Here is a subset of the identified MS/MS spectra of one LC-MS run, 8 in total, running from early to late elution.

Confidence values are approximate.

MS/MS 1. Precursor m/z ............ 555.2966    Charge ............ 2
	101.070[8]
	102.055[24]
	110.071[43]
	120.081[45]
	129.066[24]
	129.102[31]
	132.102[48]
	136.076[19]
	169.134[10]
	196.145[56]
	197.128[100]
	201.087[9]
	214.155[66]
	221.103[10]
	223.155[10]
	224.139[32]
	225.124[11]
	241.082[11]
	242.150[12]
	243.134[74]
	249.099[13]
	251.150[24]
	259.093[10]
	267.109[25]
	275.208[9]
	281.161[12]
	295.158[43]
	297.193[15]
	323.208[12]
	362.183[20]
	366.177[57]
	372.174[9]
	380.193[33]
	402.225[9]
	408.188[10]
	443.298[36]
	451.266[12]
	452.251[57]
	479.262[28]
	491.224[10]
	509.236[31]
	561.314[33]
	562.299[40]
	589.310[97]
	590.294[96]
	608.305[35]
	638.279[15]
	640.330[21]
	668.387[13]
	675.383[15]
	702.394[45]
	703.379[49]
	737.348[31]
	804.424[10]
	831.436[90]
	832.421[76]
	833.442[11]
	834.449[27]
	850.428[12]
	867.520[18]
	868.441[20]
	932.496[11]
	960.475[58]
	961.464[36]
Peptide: QIVEHLEEL (confidence 90%)
Peaks accounted for:
	101.070[8] (a1)
	102.055[24] (imm(E))
	110.071[43] (imm(H))
	120.081[45] (n/a)
	129.066[24] (n/a)
	129.102[31] (n/a)
	132.102[48] (y1)
	136.076[19] (n/a)
	169.134[10] (n/a)
	196.145[56] (n/a)
	197.128[100] (n/a)
	201.087[9] (n/a)
	214.155[66] (a2)
	221.103[10] (n/a)
	223.155[10] (int HL-28)
	224.139[32] (b2-18)
	225.124[11] (b2-17)
	241.082[11] (int EE-18)
	242.150[12] (b2)
	243.134[74] (y2-18)
	249.099[13] (int EH-18)
	251.150[24] (int HL)
	259.093[10] (int EE)
	267.109[25] (int EH)
	275.208[9] (n/a)
	281.161[12] (n/a)
	295.158[43] (b5-18(2+))
	297.193[15] (n/a)
	323.208[12] (b3-18)
	362.183[20] (int EHL-18)
	366.177[57] (int VEH)
	372.174[9] (y3-18)
	380.193[33] (int EHL)
	402.225[9] (n/a)
	408.188[10] (n/a)
	443.298[36] (n/a)
	451.266[12] (n/a)
	452.251[57] (b4-18)
	479.262[28] (int IVEH)
	491.224[10] (n/a)
	509.236[31] (int EHLE)
	561.314[33] (n/a)
	562.299[40] (n/a)
	589.310[97] (b5-18)
	590.294[96] (b5-17)
	608.305[35] (n/a)
	638.279[15] (n/a)
	640.330[21] (y5)
	668.387[13] (n/a)
	675.383[15] (n/a)
	702.394[45] (b6-18)
	703.379[49] (b6-17)
	737.348[31] (n/a)
	804.424[10] (n/a)
	831.436[90] (b7-18)
	832.421[76] (b7-17)
	833.442[11] (n/a)
	834.449[27] (n/a)
	850.428[12] (y7-18)
	867.520[18] (n/a)
	868.441[20] (y7)
	932.496[11] (n/a)
	960.475[58] (b8-18)
	961.464[36] (b8-17)

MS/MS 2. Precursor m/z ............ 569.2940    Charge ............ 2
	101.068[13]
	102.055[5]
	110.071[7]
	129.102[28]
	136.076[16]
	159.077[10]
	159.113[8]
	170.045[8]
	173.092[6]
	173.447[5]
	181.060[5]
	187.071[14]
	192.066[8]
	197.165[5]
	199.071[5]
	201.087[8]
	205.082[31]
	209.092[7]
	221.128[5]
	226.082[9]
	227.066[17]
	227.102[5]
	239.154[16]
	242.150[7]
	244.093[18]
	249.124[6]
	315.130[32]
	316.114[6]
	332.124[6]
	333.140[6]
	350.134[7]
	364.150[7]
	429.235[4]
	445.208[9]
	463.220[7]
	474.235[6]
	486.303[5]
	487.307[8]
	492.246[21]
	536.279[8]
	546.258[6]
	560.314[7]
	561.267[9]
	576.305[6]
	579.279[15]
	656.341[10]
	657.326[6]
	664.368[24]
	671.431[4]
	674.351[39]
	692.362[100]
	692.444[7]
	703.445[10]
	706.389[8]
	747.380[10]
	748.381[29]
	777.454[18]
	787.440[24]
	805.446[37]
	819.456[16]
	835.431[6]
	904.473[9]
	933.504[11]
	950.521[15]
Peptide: KTFDSLIQDA (confidence 99%)
Peaks accounted for:
	101.068[13] (n/a)
	102.055[5] (n/a)
	110.071[7] (n/a)
	129.102[28] (n/a)
	136.076[16] (n/a)
	159.077[10] (n/a)
	159.113[8] (n/a)
	170.045[8] (n/a)
	173.092[6] (n/a)
	173.447[5] (n/a)
	181.060[5] (n/a)
	187.071[14] (y2-18)
	192.066[8] (n/a)
	197.165[5] (n/a)
	199.071[5] (n/a)
	201.087[8] (n/a)
	205.082[31] (y2)
	209.092[7] (n/a)
	221.128[5] (int TF-28)
	226.082[9] (n/a)
	227.066[17] (n/a)
	227.102[5] (n/a)
	239.154[16] (n/a)
	242.150[7] (int IQ)
	244.093[18] (int QD)
	249.124[6] (int TF)
	315.130[32] (y3-18)
	316.114[6] (y3-17)
	332.124[6] (int FDS-18)
	333.140[6] (y3)
	350.134[7] (int FDS)
	364.150[7] (int TFD)
	429.235[4] (int DSLI)
	445.208[9] (n/a)
	463.220[7] (int FDSL)
	474.235[6] (b4-18)
	486.303[5] (n/a)
	487.307[8] (n/a)
	492.246[21] (b4)
	536.279[8] (n/a)
	546.258[6] (n/a)
	560.314[7] (n/a)
	561.267[9] (b5-18)
	576.305[6] (n/a)
	579.279[15] (b5)
	656.341[10] (n/a)
	657.326[6] (n/a)
	664.368[24] (a6)
	671.431[4] (n/a)
	674.351[39] (b6-18)
	692.362[100] (b6)
	692.444[7] (n/a)
	703.445[10] (n/a)
	706.389[8] (n/a)
	747.380[10] (n/a)
	748.381[29] (n/a)
	777.454[18] (a7)
	787.440[24] (b7-18)
	805.446[37] (b7)
	819.456[16] (n/a)
	835.431[6] (n/a)
	904.473[9] (n/a)
	933.504[11] (b8)
	950.521[15] (n/a)

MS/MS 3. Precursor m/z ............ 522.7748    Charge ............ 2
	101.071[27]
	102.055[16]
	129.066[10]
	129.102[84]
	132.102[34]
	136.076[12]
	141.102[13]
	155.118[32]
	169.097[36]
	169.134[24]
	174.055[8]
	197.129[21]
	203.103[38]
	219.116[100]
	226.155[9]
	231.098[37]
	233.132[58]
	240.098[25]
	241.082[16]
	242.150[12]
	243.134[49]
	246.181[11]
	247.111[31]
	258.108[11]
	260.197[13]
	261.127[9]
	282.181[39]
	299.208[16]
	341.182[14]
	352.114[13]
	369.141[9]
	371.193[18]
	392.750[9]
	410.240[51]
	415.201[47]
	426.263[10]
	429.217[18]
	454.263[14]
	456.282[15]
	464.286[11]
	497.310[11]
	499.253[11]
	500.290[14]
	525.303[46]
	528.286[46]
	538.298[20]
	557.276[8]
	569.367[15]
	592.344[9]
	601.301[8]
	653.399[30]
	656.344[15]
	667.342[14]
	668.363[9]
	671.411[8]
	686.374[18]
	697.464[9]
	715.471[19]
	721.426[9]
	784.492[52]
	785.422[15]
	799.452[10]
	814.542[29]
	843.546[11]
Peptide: M[+15.9949]VPALQQEL (confidence 99%)
Peaks accounted for:
	101.071[27] (imm(Q))
	102.055[16] (imm(E))
	129.066[10] (n/a)
	129.102[84] (n/a)
	132.102[34] (y1)
	136.076[12] (n/a)
	141.102[13] (n/a)
	155.118[32] (n/a)
	169.097[36] (n/a)
	169.134[24] (n/a)
	174.055[8] (n/a)
	197.129[21] (n/a)
	203.103[38] (n/a)
	219.116[100] (a2)
	226.155[9] (n/a)
	231.098[37] (n/a)
	233.132[58] (n/a)
	240.098[25] (n/a)
	241.082[16] (n/a)
	242.150[12] (n/a)
	243.134[49] (y2-18)
	246.181[11] (n/a)
	247.111[31] (b2)
	258.108[11] (n/a)
	260.197[13] (n/a)
	261.127[9] (n/a)
	282.181[39] (int PAL)
	299.208[16] (n/a)
	341.182[14] (n/a)
	352.114[13] (n/a)
	369.141[9] (n/a)
	371.193[18] (y3-18)
	392.750[9] (n/a)
	410.240[51] (int PALQ)
	415.201[47] (b4)
	426.263[10] (n/a)
	429.217[18] (n/a)
	454.263[14] (n/a)
	456.282[15] (n/a)
	464.286[11] (b5-64)
	497.310[11] (n/a)
	499.253[11] (y4-18)
	500.290[14] (a5)
	525.303[46] (n/a)
	528.286[46] (b5)
	538.298[20] (int PALQQ)
	557.276[8] (n/a)
	569.367[15] (n/a)
	592.344[9] (b6-64)
	601.301[8] (n/a)
	653.399[30] (n/a)
	656.344[15] (b6)
	667.342[14] (int PALQQE)
	668.363[9] (n/a)
	671.411[8] (n/a)
	686.374[18] (n/a)
	697.464[9] (n/a)
	715.471[19] (n/a)
	721.426[9] (n/a)
	784.492[52] (n/a)
	785.422[15] (n/a)
	799.452[10] (n/a)
	814.542[29] (n/a)
	843.546[11] (n/a)

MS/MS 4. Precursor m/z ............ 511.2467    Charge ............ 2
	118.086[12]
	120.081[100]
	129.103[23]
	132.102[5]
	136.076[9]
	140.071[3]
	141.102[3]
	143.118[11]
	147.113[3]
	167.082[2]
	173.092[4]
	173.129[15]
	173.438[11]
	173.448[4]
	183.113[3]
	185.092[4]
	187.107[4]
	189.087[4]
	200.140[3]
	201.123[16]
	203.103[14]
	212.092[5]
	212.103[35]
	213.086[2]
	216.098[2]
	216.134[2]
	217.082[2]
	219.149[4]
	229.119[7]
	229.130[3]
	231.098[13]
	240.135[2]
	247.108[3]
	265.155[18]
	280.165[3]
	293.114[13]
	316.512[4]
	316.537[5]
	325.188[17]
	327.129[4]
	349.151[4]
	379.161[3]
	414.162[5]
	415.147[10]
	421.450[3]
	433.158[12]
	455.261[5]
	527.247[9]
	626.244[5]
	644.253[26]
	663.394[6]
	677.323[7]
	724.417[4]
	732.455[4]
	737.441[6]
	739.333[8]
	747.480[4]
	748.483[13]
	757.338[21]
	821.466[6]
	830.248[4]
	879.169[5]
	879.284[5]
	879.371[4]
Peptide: TESDPNLFV (confidence 99%)
Peaks accounted for:
	118.086[12] (y1)
	120.081[100] (imm(F))
	129.103[23] (n/a)
	132.102[5] (n/a)
	136.076[9] (n/a)
	140.071[3] (n/a)
	141.102[3] (n/a)
	143.118[11] (n/a)
	147.113[3] (n/a)
	167.082[2] (n/a)
	173.092[4] (n/a)
	173.129[15] (n/a)
	173.438[11] (n/a)
	173.448[4] (n/a)
	183.113[3] (n/a)
	185.092[4] (n/a)
	187.107[4] (n/a)
	189.087[4] (int ES-28)
	200.140[3] (n/a)
	201.123[16] (n/a)
	203.103[14] (a2)
	212.092[5] (n/a)
	212.103[35] (int PN)
	213.086[2] (b2-18)
	216.098[2] (n/a)
	216.134[2] (n/a)
	217.082[2] (int ES)
	219.149[4] (n/a)
	229.119[7] (n/a)
	229.130[3] (n/a)
	231.098[13] (b2)
	240.135[2] (n/a)
	247.108[3] (n/a)
	265.155[18] (y2)
	280.165[3] (n/a)
	293.114[13] (n/a)
	316.512[4] (n/a)
	316.537[5] (n/a)
	325.188[17] (int PNL)
	327.129[4] (int DPN)
	349.151[4] (n/a)
	379.161[3] (n/a)
	414.162[5] (int SDPN)
	415.147[10] (b4-18)
	421.450[3] (n/a)
	433.158[12] (b4)
	455.261[5] (n/a)
	527.247[9] (n/a)
	626.244[5] (b6-18)
	644.253[26] (b6)
	663.394[6] (n/a)
	677.323[7] (n/a)
	724.417[4] (n/a)
	732.455[4] (n/a)
	737.441[6] (n/a)
	739.333[8] (b7-18)
	747.480[4] (n/a)
	748.483[13] (n/a)
	757.338[21] (b7)
	821.466[6] (n/a)
	830.248[4] (n/a)
	879.169[5] (n/a)
	879.284[5] (n/a)
	879.371[4] (n/a)

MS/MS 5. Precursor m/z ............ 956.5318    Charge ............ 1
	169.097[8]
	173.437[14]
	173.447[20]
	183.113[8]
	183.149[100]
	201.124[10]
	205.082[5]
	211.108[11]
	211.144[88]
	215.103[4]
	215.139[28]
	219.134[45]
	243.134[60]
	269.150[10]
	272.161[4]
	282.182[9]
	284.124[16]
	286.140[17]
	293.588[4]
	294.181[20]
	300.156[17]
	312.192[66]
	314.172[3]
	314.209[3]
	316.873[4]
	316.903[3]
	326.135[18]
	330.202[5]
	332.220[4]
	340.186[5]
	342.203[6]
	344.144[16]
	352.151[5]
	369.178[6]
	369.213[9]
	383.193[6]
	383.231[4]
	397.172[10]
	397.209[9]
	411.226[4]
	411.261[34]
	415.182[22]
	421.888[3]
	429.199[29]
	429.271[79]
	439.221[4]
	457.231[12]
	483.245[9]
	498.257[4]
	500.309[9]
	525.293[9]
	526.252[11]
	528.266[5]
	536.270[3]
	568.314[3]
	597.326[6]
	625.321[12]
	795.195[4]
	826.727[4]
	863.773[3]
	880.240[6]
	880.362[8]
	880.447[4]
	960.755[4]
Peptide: IEVDAPITV (confidence 99%)
Peaks accounted for:
	169.097[8] (n/a)
	173.437[14] (n/a)
	173.447[20] (n/a)
	183.113[8] (n/a)
	183.149[100] (n/a)
	201.124[10] (y2-18)
	205.082[5] (n/a)
	211.108[11] (n/a)
	211.144[88] (n/a)
	215.103[4] (n/a)
	215.139[28] (a2)
	219.134[45] (y2)
	243.134[60] (b2)
	269.150[10] (n/a)
	272.161[4] (n/a)
	282.182[9] (int API)
	284.124[16] (int DAP)
	286.140[17] (int VDA)
	293.588[4] (n/a)
	294.181[20] (int PIT-18)
	300.156[17] (n/a)
	312.192[66] (int PIT)
	314.172[3] (n/a)
	314.209[3] (a3)
	316.873[4] (n/a)
	316.903[3] (n/a)
	326.135[18] (int EVD-18)
	330.202[5] (n/a)
	332.220[4] (y3)
	340.186[5] (n/a)
	342.203[6] (b3)
	344.144[16] (int EVD)
	352.151[5] (n/a)
	369.178[6] (n/a)
	369.213[9] (n/a)
	383.193[6] (int VDAP)
	383.231[4] (int APIT)
	397.172[10] (n/a)
	397.209[9] (int DAPI)
	411.226[4] (n/a)
	411.261[34] (y4-18)
	415.182[22] (int EVDA)
	421.888[3] (n/a)
	429.199[29] (n/a)
	429.271[79] (y4)
	439.221[4] (b4-18)
	457.231[12] (b4)
	483.245[9] (n/a)
	498.257[4] (n/a)
	500.309[9] (y5)
	525.293[9] (n/a)
	526.252[11] (n/a)
	528.266[5] (b5)
	536.270[3] (n/a)
	568.314[3] (n/a)
	597.326[6] (y6-18)
	625.321[12] (b6)
	795.195[4] (n/a)
	826.727[4] (n/a)
	863.773[3] (n/a)
	880.240[6] (n/a)
	880.362[8] (n/a)
	880.447[4] (n/a)
	960.755[4] (n/a)

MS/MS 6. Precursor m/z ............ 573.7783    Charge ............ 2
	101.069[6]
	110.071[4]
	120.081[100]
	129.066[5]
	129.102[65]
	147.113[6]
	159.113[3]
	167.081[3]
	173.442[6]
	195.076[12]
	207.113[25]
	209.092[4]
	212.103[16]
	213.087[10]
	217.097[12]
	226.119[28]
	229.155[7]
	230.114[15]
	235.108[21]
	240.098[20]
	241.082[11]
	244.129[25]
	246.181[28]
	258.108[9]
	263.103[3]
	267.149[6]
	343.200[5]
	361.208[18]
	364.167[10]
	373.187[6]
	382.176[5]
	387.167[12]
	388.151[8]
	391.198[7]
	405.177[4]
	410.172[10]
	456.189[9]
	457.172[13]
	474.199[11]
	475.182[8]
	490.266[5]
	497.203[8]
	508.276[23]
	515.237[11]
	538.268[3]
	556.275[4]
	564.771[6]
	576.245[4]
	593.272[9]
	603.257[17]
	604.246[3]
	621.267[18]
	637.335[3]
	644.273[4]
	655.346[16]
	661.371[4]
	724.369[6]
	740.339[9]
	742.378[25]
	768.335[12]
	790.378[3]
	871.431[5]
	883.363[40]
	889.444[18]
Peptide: QEFSFFDKV (confidence 99%)
Peaks accounted for:
	101.069[6] (a1)
	110.071[4] (n/a)
	120.081[100] (imm(F))
	129.066[5] (n/a)
	129.102[65] (n/a)
	147.113[6] (n/a)
	159.113[3] (n/a)
	167.081[3] (n/a)
	173.442[6] (n/a)
	195.076[12] (n/a)
	207.113[25] (int FS-28)
	209.092[4] (n/a)
	212.103[16] (n/a)
	213.087[10] (n/a)
	217.097[12] (int FS-18)
	226.119[28] (n/a)
	229.155[7] (y2-17)
	230.114[15] (a2)
	235.108[21] (int FS)
	240.098[20] (b2-18)
	241.082[11] (b2-17)
	244.129[25] (int DK)
	246.181[28] (y2)
	258.108[9] (b2)
	263.103[3] (int FD)
	267.149[6] (n/a)
	343.200[5] (y3-18)
	361.208[18] (y3)
	364.167[10] (int FSF-18)
	373.187[6] (n/a)
	382.176[5] (int FSF)
	387.167[12] (b3-18)
	388.151[8] (b3-17)
	391.198[7] (int FDK)
	405.177[4] (b3)
	410.172[10] (int FFD)
	456.189[9] (n/a)
	457.172[13] (n/a)
	474.199[11] (b4-18)
	475.182[8] (b4-17)
	490.266[5] (y4-18)
	497.203[8] (int SFFD)
	508.276[23] (y4)
	515.237[11] (b8(2+))
	538.268[3] (int FFDK)
	556.275[4] (n/a)
	564.771[6] (precursor-18(2+))
	576.245[4] (n/a)
	593.272[9] (n/a)
	603.257[17] (n/a)
	604.246[3] (n/a)
	621.267[18] (b5-18)
	637.335[3] (y5-18)
	644.273[4] (n/a)
	655.346[16] (y5)
	661.371[4] (n/a)
	724.369[6] (y6-18)
	740.339[9] (n/a)
	742.378[25] (y6)
	768.335[12] (b6-18)
	790.378[3] (n/a)
	871.431[5] (y7-18)
	883.363[40] (b7-18)
	889.444[18] (y7)

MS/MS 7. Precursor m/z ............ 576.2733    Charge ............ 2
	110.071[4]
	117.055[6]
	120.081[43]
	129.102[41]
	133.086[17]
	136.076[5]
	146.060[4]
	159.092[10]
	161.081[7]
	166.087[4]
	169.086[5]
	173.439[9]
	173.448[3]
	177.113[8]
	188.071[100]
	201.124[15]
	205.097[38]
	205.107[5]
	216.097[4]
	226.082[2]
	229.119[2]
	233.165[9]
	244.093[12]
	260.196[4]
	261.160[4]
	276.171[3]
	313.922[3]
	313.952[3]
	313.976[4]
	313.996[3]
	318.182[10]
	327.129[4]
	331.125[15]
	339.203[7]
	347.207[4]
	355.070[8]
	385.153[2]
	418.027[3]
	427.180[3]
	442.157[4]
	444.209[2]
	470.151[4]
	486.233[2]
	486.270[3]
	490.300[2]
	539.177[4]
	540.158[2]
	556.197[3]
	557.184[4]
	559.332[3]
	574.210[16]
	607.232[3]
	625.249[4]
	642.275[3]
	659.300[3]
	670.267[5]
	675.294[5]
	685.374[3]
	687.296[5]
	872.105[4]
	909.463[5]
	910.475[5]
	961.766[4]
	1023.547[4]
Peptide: NETNDIFLW (confidence 99%)
Peaks accounted for:
	110.071[4] (n/a)
	117.055[6] (n/a)
	120.081[43] (imm(F))
	129.102[41] (n/a)
	133.086[17] (n/a)
	136.076[5] (n/a)
	146.060[4] (n/a)
	159.092[10] (imm(W))
	161.081[7] (n/a)
	166.087[4] (n/a)
	169.086[5] (n/a)
	173.439[9] (n/a)
	173.448[3] (n/a)
	177.113[8] (n/a)
	188.071[100] (n/a)
	201.124[15] (n/a)
	205.097[38] (y1)
	205.107[5] (n/a)
	216.097[4] (a2)
	226.082[2] (b2-18)
	229.119[2] (n/a)
	233.165[9] (n/a)
	244.093[12] (b2)
	260.196[4] (n/a)
	261.160[4] (n/a)
	276.171[3] (n/a)
	313.922[3] (n/a)
	313.952[3] (n/a)
	313.976[4] (n/a)
	313.996[3] (n/a)
	318.182[10] (y2)
	327.129[4] (b3-18)
	331.125[15] (int TND)
	339.203[7] (n/a)
	347.207[4] (n/a)
	355.070[8] (n/a)
	385.153[2] (n/a)
	418.027[3] (n/a)
	427.180[3] (n/a)
	442.157[4] (b4-17)
	444.209[2] (int TNDI)
	470.151[4] (n/a)
	486.233[2] (n/a)
	486.270[3] (n/a)
	490.300[2] (n/a)
	539.177[4] (n/a)
	540.158[2] (n/a)
	556.197[3] (b5-18)
	557.184[4] (b5-17)
	559.332[3] (n/a)
	574.210[16] (b5)
	607.232[3] (n/a)
	625.249[4] (n/a)
	642.275[3] (n/a)
	659.300[3] (a6)
	670.267[5] (b6-17)
	675.294[5] (n/a)
	685.374[3] (n/a)
	687.296[5] (b6)
	872.105[4] (n/a)
	909.463[5] (n/a)
	910.475[5] (n/a)
	961.766[4] (n/a)
	1023.547[4] (n/a)

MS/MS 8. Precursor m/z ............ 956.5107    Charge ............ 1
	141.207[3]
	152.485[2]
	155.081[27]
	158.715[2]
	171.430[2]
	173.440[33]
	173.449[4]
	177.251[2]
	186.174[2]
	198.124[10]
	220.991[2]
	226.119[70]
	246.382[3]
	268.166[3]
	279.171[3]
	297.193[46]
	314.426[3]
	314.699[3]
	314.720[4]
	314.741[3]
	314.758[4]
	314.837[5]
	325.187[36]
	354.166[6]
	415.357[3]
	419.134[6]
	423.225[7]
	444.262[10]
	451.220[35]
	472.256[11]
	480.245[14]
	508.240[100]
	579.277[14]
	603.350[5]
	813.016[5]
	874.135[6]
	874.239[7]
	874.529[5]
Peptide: [-17.0265]-QELPGAVFI (confidence 99%)
Peaks accounted for:
	141.207[3] (n/a)
	152.485[2] (n/a)
	155.081[27] (n/a)
	158.715[2] (n/a)
	171.430[2] (n/a)
	173.440[33] (n/a)
	173.449[4] (n/a)
	177.251[2] (n/a)
	186.174[2] (n/a)
	198.124[10] (n/a)
	220.991[2] (n/a)
	226.119[70] (int PGA)
	246.382[3] (n/a)
	268.166[3] (int LPG)
	279.171[3] (y2)
	297.193[46] (n/a)
	314.426[3] (n/a)
	314.699[3] (n/a)
	314.720[4] (n/a)
	314.741[3] (n/a)
	314.758[4] (n/a)
	314.837[5] (n/a)
	325.187[36] (int PGAV)
	354.166[6] (b3)
	415.357[3] (n/a)
	419.134[6] (n/a)
	423.225[7] (a4)
	444.262[10] (n/a)
	451.220[35] (b4)
	472.256[11] (int PGAVF)
	480.245[14] (a5)
	508.240[100] (b5)
	579.277[14] (b6)
	603.350[5] (y6)
	813.016[5] (n/a)
	874.135[6] (n/a)
	874.239[7] (n/a)
	874.529[5] (n/a)

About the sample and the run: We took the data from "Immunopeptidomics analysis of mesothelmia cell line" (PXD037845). Sample from Homo sapiens. Cryomilled cells lysed in IGEPAL buffer; HLA-I complexes captured with W6/32 antibody, eluted with 10% acetic acid, RP-HPLC fractionated into 48 fractions concatenated to 10; nanoLC C18 Orbitrap Fusion DDA, HCD, no enzyme. The spectra come from peptides that were not subjected to protease digestion. Instrument used: Orbitrap Fusion.